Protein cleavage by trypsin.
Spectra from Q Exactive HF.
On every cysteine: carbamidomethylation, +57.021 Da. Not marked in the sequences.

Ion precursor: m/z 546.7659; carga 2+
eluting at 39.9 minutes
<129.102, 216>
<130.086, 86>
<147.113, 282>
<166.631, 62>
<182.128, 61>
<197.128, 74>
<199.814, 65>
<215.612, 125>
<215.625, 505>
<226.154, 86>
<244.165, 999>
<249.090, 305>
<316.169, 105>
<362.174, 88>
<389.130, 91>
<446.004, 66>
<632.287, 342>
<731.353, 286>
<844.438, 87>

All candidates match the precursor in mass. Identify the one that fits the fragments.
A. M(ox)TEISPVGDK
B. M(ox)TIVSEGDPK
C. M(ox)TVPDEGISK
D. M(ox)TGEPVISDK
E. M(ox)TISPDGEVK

Answer: B
Matched b and y ions: 3 for A, 7 for B, 3 for C, 3 for D and 5 for E.

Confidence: 99%
Annotation:
y1-18	129.102
y1-17	130.086
y1	147.113
y2-18	226.154
y2	244.165
b2	249.090
b3	362.174
SEGD internal	389.130
y6	632.287
y7	731.353
y8	844.438